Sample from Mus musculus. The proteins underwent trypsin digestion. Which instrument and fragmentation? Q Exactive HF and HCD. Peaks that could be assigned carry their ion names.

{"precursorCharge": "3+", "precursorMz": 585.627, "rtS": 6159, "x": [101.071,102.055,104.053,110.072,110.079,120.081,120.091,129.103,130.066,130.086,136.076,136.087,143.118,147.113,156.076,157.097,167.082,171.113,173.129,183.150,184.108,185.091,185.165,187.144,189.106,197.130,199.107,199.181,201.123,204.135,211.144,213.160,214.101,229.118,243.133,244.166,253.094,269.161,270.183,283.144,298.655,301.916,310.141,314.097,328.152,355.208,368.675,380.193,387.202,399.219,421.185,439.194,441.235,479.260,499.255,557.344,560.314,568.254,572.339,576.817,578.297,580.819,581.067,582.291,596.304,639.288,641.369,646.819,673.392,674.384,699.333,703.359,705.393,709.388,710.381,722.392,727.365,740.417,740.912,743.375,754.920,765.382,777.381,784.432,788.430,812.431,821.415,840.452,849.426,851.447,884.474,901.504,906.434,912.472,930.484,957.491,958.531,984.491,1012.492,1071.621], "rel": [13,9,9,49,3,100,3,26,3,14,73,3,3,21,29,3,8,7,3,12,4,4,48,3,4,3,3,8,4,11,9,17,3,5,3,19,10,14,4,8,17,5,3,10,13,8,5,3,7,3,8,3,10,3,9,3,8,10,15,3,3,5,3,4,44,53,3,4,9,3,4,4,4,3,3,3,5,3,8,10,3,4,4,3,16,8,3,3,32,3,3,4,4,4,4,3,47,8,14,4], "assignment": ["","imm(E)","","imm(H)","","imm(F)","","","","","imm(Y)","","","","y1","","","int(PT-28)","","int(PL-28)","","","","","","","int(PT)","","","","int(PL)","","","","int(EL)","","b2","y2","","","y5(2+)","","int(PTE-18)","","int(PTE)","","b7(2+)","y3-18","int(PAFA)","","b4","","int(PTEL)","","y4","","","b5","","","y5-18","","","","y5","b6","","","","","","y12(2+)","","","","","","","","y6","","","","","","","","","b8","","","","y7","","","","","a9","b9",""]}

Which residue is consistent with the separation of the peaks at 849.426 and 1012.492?
The gap amounts to 163.066; the matching residue is tyrosine (Y) at residue mass 163.063.

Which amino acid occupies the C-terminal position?
Histidine, H.

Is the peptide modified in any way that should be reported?
Nope.

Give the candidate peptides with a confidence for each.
{"DHPAFAPLYFPTELH": "99%"}

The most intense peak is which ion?
The peak at m/z 120.081 is imm(F): the immonium ion of phenylalanine.

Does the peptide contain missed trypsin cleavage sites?
None.

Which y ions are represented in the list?
y1, y2, y4, y5, y6, y7 and y12.

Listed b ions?
b2, b4, b5, b6, b7, b8 and b9.